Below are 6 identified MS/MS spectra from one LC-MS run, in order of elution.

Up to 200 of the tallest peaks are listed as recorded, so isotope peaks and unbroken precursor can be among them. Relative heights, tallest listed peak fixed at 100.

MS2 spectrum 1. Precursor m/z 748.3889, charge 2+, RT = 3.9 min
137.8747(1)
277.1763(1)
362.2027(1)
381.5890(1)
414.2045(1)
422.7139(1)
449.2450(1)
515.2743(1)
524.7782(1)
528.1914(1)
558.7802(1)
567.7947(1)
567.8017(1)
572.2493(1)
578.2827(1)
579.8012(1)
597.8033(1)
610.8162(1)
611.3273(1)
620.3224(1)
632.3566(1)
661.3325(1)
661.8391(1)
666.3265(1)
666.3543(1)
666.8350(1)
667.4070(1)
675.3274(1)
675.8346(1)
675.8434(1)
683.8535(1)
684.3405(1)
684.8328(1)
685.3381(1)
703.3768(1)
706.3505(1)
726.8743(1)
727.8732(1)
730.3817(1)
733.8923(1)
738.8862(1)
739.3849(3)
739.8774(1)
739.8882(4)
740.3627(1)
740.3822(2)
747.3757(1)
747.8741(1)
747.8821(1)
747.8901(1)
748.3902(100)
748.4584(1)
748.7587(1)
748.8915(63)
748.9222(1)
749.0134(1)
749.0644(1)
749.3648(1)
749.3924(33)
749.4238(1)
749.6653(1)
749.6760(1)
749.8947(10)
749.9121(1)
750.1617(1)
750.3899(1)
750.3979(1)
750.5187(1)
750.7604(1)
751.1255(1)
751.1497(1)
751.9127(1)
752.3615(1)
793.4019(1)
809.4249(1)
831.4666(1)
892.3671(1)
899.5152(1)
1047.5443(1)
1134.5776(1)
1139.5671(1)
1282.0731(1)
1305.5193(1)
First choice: SLRASTSKSESSQK
Certainty: firm, 99%
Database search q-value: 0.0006
Residues the ladder does not order: S1-R3, A4-S7, S12-Q13
Peak assignments: y3 +SQK 362.2027, y4 +S 449.2450, y5 +E 578.2827, y7 +KS 793.4019, y11 1139.5671, b7 703.3768, b8 +K 831.4666, b10 +SE 1047.5443, b11 +S 1134.5776, b11(2+) 567.7947, b13(2+) +SQ 675.3274, b10-H2O(2+) 515.2743, b11-H2O(2+) 558.7802, b13-H2O(2+) 666.3265, b13-NH3(2+) 666.8350, prec-H2O(2+) 739.3849, prec-NH3(2+) 739.8774, prec(2+) 748.3902, b13(2+) iso1 675.8346, prec-H2O(2+) iso1 739.8882, prec(2+) iso1 748.8915

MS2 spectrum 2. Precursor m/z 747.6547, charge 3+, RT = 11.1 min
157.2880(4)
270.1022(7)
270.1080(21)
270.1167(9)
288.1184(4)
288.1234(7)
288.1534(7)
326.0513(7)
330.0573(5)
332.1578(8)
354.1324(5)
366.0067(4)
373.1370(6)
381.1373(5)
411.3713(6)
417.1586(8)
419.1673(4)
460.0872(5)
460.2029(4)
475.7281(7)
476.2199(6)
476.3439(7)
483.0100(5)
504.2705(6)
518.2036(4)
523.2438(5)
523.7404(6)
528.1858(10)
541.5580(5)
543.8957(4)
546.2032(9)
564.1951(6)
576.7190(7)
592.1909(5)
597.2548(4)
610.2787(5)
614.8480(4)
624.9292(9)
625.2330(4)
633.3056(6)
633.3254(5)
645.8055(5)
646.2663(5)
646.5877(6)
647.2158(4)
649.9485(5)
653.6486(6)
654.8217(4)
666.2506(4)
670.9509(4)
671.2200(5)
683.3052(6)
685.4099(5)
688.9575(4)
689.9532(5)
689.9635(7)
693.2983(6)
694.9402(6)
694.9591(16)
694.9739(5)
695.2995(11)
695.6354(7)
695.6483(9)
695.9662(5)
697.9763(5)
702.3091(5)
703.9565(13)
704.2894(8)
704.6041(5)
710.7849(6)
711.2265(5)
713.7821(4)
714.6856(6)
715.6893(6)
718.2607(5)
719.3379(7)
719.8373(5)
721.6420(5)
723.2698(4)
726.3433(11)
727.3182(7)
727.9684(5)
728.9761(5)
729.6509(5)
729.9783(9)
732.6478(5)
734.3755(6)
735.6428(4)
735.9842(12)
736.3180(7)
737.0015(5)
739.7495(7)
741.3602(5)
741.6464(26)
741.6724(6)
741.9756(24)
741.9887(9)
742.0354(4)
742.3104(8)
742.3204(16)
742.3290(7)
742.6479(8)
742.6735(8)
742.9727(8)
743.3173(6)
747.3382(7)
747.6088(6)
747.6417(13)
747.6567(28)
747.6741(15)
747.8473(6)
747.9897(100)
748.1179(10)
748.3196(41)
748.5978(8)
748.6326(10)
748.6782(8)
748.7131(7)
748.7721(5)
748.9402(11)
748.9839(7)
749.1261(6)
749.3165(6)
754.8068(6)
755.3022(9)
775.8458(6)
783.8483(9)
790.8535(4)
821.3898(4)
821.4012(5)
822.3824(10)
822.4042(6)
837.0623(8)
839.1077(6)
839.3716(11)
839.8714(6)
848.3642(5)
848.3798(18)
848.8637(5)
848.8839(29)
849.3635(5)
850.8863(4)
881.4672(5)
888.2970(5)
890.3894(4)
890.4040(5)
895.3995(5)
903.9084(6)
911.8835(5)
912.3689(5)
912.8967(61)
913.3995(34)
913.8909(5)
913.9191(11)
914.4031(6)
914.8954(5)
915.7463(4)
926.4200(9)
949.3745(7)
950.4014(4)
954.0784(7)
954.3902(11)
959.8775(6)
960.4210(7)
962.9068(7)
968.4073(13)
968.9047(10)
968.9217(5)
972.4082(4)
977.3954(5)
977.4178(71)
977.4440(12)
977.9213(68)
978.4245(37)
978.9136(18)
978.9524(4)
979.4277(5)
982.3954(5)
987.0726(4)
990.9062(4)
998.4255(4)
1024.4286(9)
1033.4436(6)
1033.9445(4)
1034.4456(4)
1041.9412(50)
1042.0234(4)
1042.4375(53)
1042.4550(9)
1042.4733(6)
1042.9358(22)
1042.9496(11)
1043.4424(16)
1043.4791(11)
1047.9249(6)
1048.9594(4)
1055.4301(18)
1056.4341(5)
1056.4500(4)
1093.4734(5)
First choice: GTEEEEEETEKESTEKDEL
Certainty: firm, 99%
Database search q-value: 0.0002
Residues the ladder does not order: G1-T2, T9-K11, S13-T14, K16-D17
Peak assignments: y4 504.2705, y5 +E 633.3056, y7 +ST 821.3898, y8(2+) +E 475.7281, y11(2+) +TEK 654.8217, y12(2+) +E 719.3379, y13(2+) +E 783.8483, y14(2+) +E 848.3798, y15(2+) +E 912.8967, y16(2+) +E 977.4178, y17(2+) +E 1041.9412, y17(3+) 694.9591, b3 +GTE 288.1234, b4 +E 417.1586, b5 +E 546.2032, b11(2+) 646.2663, b12(2+) +E 710.7849, b17(2+) 990.9062, b18(2+) +E 1055.4301, y11-H2O(2+) 645.8055, y14-H2O(2+) 839.3716, y15-H2O(2+) 903.9084, y16-H2O(2+) 968.4073, y16-NH3(2+) 968.9217, y17-NH3(2+) 1033.4436, b3-H2O 270.1080, b5-H2O 528.1858, b17-NH3(2+) 982.3954, prec-H2O(3+) 741.6464, prec(3+) 747.6567, y17(3+) iso1 695.2995, y17(3+) iso2 695.6354, y17(3+) iso3 695.9662, y12(2+) iso1 719.8373, prec-H2O(3+) iso1 741.9756, prec-H2O(3+) iso2 742.3104, prec-H2O(3+) iso3 742.6479, y14-H2O(2+) iso1 839.8714, y14(2+) iso1 848.8839, y15(2+) iso1 913.3995, y16-H2O(2+) iso1 968.9047, y16(2+) iso1 977.9213, y16(2+) iso2 978.4245, y17-NH3(2+) iso1 1033.9445, y17-NH3(2+) iso2 1034.4456, y17(2+) iso1 1042.4375, y17(2+) iso2 1042.9358, y17(2+) iso3 1043.4424

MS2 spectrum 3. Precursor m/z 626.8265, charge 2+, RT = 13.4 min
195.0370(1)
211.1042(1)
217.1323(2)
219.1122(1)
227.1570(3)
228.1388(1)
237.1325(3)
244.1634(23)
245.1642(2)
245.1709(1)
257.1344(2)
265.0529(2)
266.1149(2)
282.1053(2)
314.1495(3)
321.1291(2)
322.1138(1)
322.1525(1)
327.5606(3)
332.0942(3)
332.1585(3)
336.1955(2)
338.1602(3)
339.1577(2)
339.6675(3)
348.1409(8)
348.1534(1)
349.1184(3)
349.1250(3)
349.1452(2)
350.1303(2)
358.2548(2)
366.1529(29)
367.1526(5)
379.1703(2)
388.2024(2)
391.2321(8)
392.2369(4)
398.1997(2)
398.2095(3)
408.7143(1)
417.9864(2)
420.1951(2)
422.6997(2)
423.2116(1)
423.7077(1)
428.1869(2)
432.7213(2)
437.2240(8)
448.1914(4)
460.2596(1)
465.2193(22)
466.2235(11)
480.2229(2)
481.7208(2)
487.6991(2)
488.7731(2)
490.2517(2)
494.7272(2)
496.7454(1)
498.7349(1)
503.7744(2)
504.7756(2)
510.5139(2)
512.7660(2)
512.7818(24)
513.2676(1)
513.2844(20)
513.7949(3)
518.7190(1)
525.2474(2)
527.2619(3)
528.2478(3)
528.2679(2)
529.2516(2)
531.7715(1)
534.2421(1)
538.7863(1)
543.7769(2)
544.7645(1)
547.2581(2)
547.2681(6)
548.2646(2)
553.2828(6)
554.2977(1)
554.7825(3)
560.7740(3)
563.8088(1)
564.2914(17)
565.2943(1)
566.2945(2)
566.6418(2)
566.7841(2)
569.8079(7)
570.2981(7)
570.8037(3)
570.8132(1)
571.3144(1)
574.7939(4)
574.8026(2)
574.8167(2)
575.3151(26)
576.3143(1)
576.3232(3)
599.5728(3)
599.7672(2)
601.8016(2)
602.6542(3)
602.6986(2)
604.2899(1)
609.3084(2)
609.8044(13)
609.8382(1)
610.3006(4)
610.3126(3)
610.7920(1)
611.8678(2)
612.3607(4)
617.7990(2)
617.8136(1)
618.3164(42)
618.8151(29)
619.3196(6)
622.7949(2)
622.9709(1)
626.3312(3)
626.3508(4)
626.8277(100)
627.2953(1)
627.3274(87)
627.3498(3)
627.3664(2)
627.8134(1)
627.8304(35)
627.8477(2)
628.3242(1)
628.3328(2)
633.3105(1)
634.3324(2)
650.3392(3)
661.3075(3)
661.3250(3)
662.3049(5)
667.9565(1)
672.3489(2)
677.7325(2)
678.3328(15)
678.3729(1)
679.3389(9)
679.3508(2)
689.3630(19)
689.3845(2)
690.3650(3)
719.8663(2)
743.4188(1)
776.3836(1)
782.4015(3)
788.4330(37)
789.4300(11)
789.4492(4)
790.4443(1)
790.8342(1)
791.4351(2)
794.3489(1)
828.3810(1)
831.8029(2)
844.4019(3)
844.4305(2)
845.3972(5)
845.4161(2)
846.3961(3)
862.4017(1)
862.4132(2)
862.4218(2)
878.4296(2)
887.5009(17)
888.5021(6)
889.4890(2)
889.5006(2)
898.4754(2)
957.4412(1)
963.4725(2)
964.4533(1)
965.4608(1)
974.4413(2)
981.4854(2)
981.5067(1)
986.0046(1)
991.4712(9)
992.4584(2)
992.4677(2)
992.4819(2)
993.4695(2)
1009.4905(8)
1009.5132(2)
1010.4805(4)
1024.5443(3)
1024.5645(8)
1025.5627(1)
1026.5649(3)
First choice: NNHVVNPSFPK
Certainty: firm, 99%
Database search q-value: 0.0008
Residues the ladder does not order: P10-K11
Peak assignments: y2 +PK 244.1634, y3 +F 391.2321, y5 +PS 575.3151, y6 +N 689.3630, y7 +V 788.4330, y8 +V 887.5009, y9 +H 1024.5645, y9(2+) 512.7818, y10(2+) +N 569.8079, b3 +NNH 366.1529, b4 +V 465.2193, b5 +V 564.2914, b6 +N 678.3328, b6(2+) 339.6675, b7(2+) +P 388.2024, b8 +S 862.4132, b9 +F 1009.4905, y4-H2O 460.2596, y6-NH3 672.3489, y9-H2O(2+) 503.7744, b3-H2O 348.1409, b3-NH3 349.1250, b4-NH3 448.1914, b5-NH3 547.2581, b6-NH3 661.3075, b8-H2O 844.4019, b8-NH3 845.3972, b8-H2O(2+) 422.6997, b9-H2O 991.4712, b9-NH3 992.4584, b10-H2O(2+) 544.7645, a3 338.1602, a4 437.2240, a6 650.3392, a9 981.4854, prec-H2O(2+) 617.8136, prec-NH3(2+) 618.3164, prec(2+) 626.8277, internal-PSF-H2O 314.1495, internal-PSF 332.1585, y2 iso1 245.1642, b3 iso1 367.1526, y3 iso1 392.2369, b4 iso1 466.2235, y9(2+) iso1 513.2844, b5 iso1 565.2943, y5 iso1 576.3143, y5 iso1 576.3232, prec-NH3(2+) iso1 618.8151, prec-NH3(2+) iso2 619.3196, prec(2+) iso1 627.3274, b6 iso1 679.3389, y6 iso1 690.3650, y7 iso1 789.4300, b8-NH3 iso1 846.3961, y8 iso1 888.5021, y8 iso2 889.5006, b9-H2O iso1 992.4677, b9-H2O iso1 992.4819, b9-H2O iso2 993.4695, y9 iso1 1025.5627

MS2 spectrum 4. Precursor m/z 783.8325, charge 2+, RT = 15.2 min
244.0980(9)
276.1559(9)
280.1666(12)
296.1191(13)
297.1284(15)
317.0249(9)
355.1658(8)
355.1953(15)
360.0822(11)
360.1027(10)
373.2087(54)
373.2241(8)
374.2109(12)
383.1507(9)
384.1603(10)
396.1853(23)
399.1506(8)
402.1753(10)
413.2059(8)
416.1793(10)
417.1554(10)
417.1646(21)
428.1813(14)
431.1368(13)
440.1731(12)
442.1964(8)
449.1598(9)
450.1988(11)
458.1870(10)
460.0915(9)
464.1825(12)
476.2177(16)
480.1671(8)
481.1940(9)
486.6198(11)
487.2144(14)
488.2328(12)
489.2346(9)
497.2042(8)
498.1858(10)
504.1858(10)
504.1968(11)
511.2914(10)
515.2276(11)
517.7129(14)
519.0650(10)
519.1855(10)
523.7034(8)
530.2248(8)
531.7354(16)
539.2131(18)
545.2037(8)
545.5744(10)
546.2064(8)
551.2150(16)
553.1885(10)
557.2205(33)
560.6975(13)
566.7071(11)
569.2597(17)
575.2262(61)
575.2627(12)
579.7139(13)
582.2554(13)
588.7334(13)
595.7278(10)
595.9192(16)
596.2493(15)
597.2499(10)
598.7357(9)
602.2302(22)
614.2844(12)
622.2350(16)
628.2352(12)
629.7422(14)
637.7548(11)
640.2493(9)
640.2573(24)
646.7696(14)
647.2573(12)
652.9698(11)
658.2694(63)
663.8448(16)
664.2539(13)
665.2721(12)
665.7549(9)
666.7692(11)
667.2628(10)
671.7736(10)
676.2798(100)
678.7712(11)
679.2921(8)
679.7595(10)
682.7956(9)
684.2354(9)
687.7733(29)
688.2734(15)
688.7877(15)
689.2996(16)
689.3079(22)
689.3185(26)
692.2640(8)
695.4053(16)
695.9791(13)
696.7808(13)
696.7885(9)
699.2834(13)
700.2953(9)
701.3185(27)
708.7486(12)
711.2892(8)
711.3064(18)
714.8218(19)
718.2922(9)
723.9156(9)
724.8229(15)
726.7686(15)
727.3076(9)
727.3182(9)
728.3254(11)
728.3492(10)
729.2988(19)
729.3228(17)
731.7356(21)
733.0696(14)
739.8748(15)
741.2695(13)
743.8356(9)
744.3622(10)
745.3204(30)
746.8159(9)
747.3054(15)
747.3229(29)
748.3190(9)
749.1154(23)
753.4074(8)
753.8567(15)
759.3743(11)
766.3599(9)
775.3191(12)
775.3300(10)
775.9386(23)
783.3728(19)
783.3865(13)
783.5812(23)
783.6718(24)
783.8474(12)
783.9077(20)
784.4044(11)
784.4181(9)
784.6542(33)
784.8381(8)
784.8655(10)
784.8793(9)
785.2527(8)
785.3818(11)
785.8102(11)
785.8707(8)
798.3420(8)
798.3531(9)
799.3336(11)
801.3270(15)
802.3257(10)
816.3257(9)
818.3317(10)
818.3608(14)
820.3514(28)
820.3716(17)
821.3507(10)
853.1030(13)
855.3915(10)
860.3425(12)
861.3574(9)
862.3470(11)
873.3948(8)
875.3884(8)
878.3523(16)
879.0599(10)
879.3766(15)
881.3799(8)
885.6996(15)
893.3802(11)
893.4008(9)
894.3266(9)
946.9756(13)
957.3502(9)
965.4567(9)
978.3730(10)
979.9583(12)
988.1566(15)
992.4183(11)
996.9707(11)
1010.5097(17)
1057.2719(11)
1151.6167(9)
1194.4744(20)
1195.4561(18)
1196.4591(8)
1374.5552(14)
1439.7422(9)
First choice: TAEDSATAMNSDPTVG
Certainty: firm, 99%
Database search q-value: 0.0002
Residues the ladder does not order: T1-D4, T14-G16
Peak assignments: y3 +TVG 276.1559, y4 +P 373.2087, y5 +D 488.2328, y6 +S 575.2627, y7 +N 689.3079, y8 +M 820.3514, b4 417.1646, b5 +S 504.1968, b6 +A 575.2262, b7 +T 676.2798, b8 +A 747.3229, b9 +M 878.3523, b10 +N 992.4183, b12 +SD 1194.4744, y4-H2O 355.1953, y9-H2O 873.3948, b4-H2O 399.1506, b6-H2O 557.2205, b7-H2O 658.2694, b8-H2O 729.2988, b9-H2O 860.3425, b14-H2O 1374.5552, prec-NH3(2+) 775.3191, internal-DPTV 413.2059, y4 iso1 374.2109, y5 iso1 489.2346, y8 iso1 821.3507

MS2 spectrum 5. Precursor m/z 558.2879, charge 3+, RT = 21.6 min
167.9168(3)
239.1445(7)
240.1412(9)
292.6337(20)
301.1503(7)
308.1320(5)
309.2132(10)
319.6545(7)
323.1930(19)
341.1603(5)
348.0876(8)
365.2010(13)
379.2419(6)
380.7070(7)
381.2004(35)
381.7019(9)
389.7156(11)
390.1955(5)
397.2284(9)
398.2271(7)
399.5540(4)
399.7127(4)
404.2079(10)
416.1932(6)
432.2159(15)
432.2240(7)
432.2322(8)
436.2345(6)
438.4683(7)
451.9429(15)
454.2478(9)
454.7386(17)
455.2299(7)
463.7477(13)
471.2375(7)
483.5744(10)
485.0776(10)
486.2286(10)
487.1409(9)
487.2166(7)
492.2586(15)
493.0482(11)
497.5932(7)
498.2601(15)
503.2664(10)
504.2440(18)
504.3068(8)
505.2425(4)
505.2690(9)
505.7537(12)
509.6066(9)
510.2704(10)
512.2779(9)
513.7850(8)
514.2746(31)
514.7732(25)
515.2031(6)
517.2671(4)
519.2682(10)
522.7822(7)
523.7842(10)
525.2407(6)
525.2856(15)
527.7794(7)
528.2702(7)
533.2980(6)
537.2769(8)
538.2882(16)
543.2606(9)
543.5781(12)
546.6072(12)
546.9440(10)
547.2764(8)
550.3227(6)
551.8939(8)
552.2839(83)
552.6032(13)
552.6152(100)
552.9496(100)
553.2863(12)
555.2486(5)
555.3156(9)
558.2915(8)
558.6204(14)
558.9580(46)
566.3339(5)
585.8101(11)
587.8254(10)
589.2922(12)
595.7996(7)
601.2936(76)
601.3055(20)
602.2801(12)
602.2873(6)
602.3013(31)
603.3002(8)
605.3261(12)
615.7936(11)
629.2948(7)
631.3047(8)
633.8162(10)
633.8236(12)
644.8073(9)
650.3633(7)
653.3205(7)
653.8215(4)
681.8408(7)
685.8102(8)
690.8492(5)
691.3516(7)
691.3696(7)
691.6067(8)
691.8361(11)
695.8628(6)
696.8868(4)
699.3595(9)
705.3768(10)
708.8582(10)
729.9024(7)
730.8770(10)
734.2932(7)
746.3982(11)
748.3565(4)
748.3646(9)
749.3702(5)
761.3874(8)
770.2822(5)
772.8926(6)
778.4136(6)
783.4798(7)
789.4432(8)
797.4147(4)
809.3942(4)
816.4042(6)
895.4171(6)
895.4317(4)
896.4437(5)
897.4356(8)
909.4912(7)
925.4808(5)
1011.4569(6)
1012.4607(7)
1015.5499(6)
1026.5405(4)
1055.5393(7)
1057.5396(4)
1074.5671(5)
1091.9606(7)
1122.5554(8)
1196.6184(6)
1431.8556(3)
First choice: QKVGHLDFFPNGGKE
Certainty: good, 90%
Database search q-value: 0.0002
Residues the ladder does not order: V3-H5, L6-D7, K14-E15
Peak assignments: y4 390.1955, y5 +N 504.2440, y6 +P 601.2936, y6(2+) 301.1503, y7 +F 748.3646, y8 +F 895.4317, y13(2+) 708.8582, y14(2+) +K 772.8926, b5 550.3227, b7 +LD 778.4136, b7(2+) 389.7156, b8 +F 925.4808, b13(2+) 699.3595, y5-H2O 486.2286, y5-NH3 487.2166, y6-NH3(2+) 292.6337, b6-H2O(2+) 323.1930, b7-NH3 761.3874, b7-H2O(2+) 380.7070, b7-NH3(2+) 381.2004, b8-H2O(2+) 454.2478, b8-NH3(2+) 454.7386, b9-NH3 1055.5393, b9-H2O(2+) 527.7794, b9-NH3(2+) 528.2702, b11-NH3(2+) 633.8162, b13-NH3(2+) 690.8492, prec-H2O(3+) 552.2839, prec-NH3(3+) 552.6152, prec(3+) 558.2915, internal-FPNG 416.1932, b7-NH3(2+) iso1 381.7019, y5 iso1 505.2425, prec-NH3(3+) iso1 552.9496, prec-NH3(3+) iso2 553.2863, b13-NH3(2+) iso1 691.3516, y7 iso1 749.3702

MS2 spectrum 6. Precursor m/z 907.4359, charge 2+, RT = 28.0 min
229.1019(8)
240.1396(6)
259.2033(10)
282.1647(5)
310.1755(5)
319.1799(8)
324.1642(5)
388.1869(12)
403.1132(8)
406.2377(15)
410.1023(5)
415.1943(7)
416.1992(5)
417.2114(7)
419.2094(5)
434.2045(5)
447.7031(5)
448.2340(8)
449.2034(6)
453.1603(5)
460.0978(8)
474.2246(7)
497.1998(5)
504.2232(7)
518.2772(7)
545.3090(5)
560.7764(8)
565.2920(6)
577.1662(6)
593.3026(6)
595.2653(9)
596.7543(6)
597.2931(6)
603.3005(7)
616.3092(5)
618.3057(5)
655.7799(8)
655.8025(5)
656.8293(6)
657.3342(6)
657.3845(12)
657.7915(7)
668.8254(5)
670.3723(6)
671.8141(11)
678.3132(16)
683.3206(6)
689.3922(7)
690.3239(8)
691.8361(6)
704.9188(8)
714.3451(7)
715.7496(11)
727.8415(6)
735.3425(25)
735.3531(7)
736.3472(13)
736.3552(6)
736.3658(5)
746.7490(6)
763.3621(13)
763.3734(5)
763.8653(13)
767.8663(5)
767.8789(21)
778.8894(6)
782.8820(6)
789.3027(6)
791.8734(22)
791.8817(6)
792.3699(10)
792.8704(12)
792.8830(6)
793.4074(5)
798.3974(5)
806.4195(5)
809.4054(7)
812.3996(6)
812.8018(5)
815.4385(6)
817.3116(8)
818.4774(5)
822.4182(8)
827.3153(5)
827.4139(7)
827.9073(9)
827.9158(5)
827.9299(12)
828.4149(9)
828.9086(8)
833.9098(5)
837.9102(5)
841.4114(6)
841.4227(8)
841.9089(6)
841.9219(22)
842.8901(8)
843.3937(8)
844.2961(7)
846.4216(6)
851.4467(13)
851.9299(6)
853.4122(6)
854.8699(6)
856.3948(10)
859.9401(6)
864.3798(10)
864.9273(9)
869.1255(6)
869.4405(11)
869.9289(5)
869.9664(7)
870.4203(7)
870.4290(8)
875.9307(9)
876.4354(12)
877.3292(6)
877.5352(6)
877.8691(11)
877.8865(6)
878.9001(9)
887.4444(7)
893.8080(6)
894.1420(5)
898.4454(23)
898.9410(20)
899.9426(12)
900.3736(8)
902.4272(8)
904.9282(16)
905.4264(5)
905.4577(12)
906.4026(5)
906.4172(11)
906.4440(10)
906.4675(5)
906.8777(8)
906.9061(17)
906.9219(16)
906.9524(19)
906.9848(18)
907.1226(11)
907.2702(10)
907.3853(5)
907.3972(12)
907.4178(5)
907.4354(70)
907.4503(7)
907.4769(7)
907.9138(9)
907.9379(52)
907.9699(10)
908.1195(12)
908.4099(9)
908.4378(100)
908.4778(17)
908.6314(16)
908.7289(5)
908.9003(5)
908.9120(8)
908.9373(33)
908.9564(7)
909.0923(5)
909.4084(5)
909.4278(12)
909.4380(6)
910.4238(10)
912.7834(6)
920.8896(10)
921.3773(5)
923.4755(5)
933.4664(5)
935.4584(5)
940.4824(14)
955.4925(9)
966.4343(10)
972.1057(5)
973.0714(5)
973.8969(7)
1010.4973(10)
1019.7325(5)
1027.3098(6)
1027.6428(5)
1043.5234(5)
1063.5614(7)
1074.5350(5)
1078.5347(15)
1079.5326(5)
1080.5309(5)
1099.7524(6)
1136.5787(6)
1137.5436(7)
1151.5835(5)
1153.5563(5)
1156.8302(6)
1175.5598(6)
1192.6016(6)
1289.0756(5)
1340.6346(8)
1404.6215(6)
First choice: FRGSM[Oxidation]GTGVGLGGFGGAGVGG
Certainty: firm, 99%
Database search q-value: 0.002
Residues the ladder does not order: R2-S4, G6-V9
Peak assignments: y6 417.2114, y7 +G 474.2246, y9 +GF 678.3132, y10 +G 735.3425, y12 +GL 905.4577, y20(2+) 833.9098, b4 448.2340, b5 +M[Oxidation] 595.2653, b9 909.4278, b10 +G 966.4343, b13(2+) +LGG 597.2931, b14 +F 1340.6346, b16(2+) +GG 727.8415, b17(2+) +A 763.3621, b18(2+) +G 791.8734, b19(2+) +V 841.4114, b20(2+) +G 869.9289, b13-H2O 1175.5598, b15-H2O(2+) 690.3239, b18-H2O(2+) 782.8820, prec-H2O(2+) 898.4454, prec(2+) 907.4354, y10 iso1 736.3472, b17(2+) iso1 763.8653, b18(2+) iso1 792.3699, b18(2+) iso2 792.8704, b19(2+) iso1 841.9089, b20(2+) iso1 870.4290, prec-H2O(2+) iso1 898.9410, b9 iso1 910.4238

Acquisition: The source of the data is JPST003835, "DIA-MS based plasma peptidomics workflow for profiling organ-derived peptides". Sample species: Mus musculus. Conditions of this sample: material: pancreas; extract: endogenous peptide extract. Digestion: none; peptides measured without protease treatment. Mass spectrometer used: timsTOF HT.